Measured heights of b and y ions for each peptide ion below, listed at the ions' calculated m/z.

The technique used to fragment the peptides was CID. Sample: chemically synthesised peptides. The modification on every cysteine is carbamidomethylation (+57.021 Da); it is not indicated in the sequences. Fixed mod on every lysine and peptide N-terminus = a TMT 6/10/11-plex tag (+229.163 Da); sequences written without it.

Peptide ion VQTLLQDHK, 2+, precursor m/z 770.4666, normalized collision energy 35
* 329.239[8%] b1
* 376.276[18%] y1
* 457.297[5%] b2
* 491.798[2%] y6 2+
* 513.335[100%] y2
* 558.345[7%] b3
* 582.832[3%] b8 2+
* 606.351[9%] y8 2+
* 628.362[9%] y3
* 671.429[15%] b4
* 756.420[25%] y4
* 784.513[9%] b5
* 869.504[13%] y5
* 912.572[10%] b6
* 982.588[9%] y6
* 1027.599[69%] b7
* 1083.636[8%] y7
* 1164.657[7%] b8
* 1211.695[10%] y8

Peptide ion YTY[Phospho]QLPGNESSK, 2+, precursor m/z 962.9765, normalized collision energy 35
* 376.276[7%] y1
* 393.234[12%] b1
* 463.308[6%] y2
* 494.281[5%] b2
* 550.340[17%] y3
* 679.382[7%] y4
* 737.311[4%] b3
* 793.425[7%] y5
* 850.447[9%] y6
* 865.369[45%] b4
* 947.500[100%] y7
* 978.453[59%] b5
* 1060.584[17%] y8
* 1075.506[2%] b6
* 1132.528[4%] b7
* 1188.642[6%] y9
* 1246.571[6%] b8
* 1375.613[11%] b9
* 1431.672[4%] y10
* 1532.719[12%] y11
* 1549.677[2%] b11

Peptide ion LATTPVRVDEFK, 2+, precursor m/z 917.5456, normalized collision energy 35
* 343.254[15%] b1
* 376.276[31%] y1
* 414.291[14%] b2
* 484.808[2%] b7 2+
* 515.339[11%] b3
* 523.344[39%] y2
* 591.856[19%] b9 2+
* 609.856[5%] y8 2+
* 616.387[14%] b4
* 652.387[80%] y3
* 656.377[15%] b10 2+
* 660.380[6%] y9 2+
* 710.904[10%] y10 2+
* 713.440[2%] b5
* 729.911[12%] b11 2+
* 746.422[16%] y11 2+
* 767.414[11%] y4
* 812.508[5%] b6
* 866.482[14%] y5
* 968.609[7%] b7
* 1022.583[5%] y6
* 1067.677[5%] b8
* 1121.652[3%] y7
* 1182.704[100%] b9
* 1218.704[24%] y8
* 1311.747[24%] b10
* 1319.752[7%] y9
* 1420.800[10%] y10
* 1458.815[14%] b11
* 1491.837[16%] y11

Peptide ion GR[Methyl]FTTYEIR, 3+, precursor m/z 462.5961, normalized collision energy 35
* 175.119[6%] y1
* 229.158[2%] b2 2+
* 288.203[58%] y2
* 290.658[1%] y4 2+
* 417.246[2%] y3
* 457.308[5%] b2
* 485.271[5%] b6 2+
* 549.793[100%] b7 2+
* 550.298[70%] y8 2+
* 580.309[3%] y4
* 606.335[11%] b8 2+
* 681.357[2%] y5
* 782.404[1%] y6

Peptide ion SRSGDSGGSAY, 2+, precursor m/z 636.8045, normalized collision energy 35
* 182.081[2%] y1
* 253.118[4%] y2
* 317.202[9%] b1
* 340.150[1%] y3
* 366.696[100%] b5 2+
* 410.212[6%] b6 2+
* 438.722[4%] b7 2+
* 454.193[3%] y5
* 467.233[10%] b8 2+
* 473.303[6%] b2
* 478.707[5%] y10 2+
* 510.749[57%] b9 2+
* 541.225[11%] y6
* 546.268[92%] b10 2+
* 560.335[4%] b3
* 617.357[5%] b4
* 656.252[1%] y7
* 732.384[24%] b5
* 800.306[2%] y9
* 819.416[2%] b6
* 876.437[2%] b7
* 933.459[4%] b8
* 956.407[2%] y10
* 1020.491[6%] b9
* 1091.528[9%] b10

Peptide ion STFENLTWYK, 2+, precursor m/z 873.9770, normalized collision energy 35
* 317.202[15%] b1
* 376.276[57%] y1
* 418.250[21%] b2
* 539.339[96%] y2
* 565.318[24%] b3
* 694.361[71%] b4
* 715.880[1%] y9 2+
* 725.418[92%] y3
* 808.404[76%] b5
* 826.466[100%] y4
* 921.488[72%] b6
* 939.550[36%] y5
* 1022.536[65%] b7
* 1053.593[76%] y6
* 1182.636[32%] y7
* 1208.615[24%] b8
* 1329.704[27%] y8
* 1371.678[31%] b9
* 1430.752[20%] y9